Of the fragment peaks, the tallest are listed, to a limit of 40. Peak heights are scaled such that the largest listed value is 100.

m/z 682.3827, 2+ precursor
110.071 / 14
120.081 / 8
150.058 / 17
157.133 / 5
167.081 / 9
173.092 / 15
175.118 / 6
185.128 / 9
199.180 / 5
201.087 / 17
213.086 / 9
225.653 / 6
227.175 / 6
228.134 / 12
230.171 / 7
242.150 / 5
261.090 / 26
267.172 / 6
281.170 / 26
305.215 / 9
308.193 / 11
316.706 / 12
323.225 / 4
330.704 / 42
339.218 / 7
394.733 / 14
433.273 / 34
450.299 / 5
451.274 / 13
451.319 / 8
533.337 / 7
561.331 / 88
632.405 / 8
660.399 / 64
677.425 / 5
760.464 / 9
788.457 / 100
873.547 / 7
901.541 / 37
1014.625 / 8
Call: [+304.2071]-QQVQLLAEM
Confidence: 99%
Formula: C53[13C]7H103N13[15N]2O18S | Theoretical neutral mass: 1362.7502 Da | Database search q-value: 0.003 | Measured neutral mass: 1362.751 Da | Residues the ladder does not order: A7-E8
Labelled peaks:
150.058 → y1
157.133 → int. LA-CO
173.092 → int. AE-CO
185.128 → int. LA
199.180 → int. LL-CO
201.087 → int. AE
227.175 → int. LL
228.134 → int. QV
242.150 → int. QL
261.090 → y2-H2O
305.215 → whole tag
433.273 → b1
533.337 → a2
561.331 → b2
632.405 → a3
660.399 → b3
760.464 → a4
788.457 → b4
873.547 → a5
901.541 → b5
1014.625 → b6

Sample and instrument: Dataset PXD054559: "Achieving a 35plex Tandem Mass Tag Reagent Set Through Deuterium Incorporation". Sample source (organism): Homo sapiens. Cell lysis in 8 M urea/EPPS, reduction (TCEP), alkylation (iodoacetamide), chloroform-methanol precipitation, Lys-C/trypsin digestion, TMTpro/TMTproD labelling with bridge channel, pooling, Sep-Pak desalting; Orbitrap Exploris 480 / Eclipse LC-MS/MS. Experimental condition: material: cells. The proteins had been digested by trypsin. Peptide fragmentation: HCD.